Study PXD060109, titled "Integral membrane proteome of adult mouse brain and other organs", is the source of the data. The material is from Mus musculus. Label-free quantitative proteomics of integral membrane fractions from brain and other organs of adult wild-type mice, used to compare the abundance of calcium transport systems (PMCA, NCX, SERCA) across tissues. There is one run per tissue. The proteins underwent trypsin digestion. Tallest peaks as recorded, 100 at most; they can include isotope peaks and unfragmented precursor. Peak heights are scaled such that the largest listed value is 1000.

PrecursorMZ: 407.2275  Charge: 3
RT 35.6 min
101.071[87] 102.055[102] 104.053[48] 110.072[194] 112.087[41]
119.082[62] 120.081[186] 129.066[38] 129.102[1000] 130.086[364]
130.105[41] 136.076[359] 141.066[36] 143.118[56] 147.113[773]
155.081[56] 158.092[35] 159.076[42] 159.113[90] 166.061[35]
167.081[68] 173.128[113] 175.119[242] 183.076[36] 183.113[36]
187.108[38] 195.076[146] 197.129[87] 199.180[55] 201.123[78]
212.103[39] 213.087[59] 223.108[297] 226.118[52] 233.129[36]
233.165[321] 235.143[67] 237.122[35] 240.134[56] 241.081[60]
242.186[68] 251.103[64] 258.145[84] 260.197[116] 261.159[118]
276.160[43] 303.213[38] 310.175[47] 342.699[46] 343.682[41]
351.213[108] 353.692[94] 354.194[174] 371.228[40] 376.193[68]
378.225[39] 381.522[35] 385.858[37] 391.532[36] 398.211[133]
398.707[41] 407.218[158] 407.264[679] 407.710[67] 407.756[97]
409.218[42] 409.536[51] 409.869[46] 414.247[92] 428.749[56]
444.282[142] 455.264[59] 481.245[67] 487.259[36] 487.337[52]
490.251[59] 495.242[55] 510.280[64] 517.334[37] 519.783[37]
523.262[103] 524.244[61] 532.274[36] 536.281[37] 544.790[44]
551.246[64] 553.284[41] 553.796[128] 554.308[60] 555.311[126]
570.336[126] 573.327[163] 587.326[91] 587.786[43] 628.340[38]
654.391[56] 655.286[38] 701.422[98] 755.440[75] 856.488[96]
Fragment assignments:
- 147.113: y1
- 517.334: y4
- 654.391: y5
- 755.440: y6
- 378.225: y6 2+
- 856.488: y7
- 428.749: y7 2+
- 510.280: y8 2+
- 553.796: y9 2+
- 201.123: b2
- 129.102: y1-H2O
- 130.086: y1-NH3
- 258.145: y2-H2O
- 371.228: y3-H2O
- 544.790: y9-H2O 2+
- 183.113: b2-H2O
- 173.128: a2
- 102.055: imm. E
- 110.072: imm. H
- 136.076: imm. Y
- 130.105: y1-H2O isotope
Top hit: LSYTTHKLEK
Confidence: 0.99
Alternative assignments: none
Calculated mass: 1218.6608 Da
Mass error: -0.1 ppm
Matched intensity: 36%
Cleavages seen: 7 of 9
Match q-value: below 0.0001
Protein: Brain-enriched guanylate kinase-associated protein (Begain, Q68EF6)
Precursor neutral mass: 1218.661 Da
Stretches of unproven order: K7-E9
Further peaks fit a co-eluting peptide: LKEPSIK [z=2] - b2 242.186, y2 260.197, y4 444.282, b5 555.311, y5 573.327, y6 701.422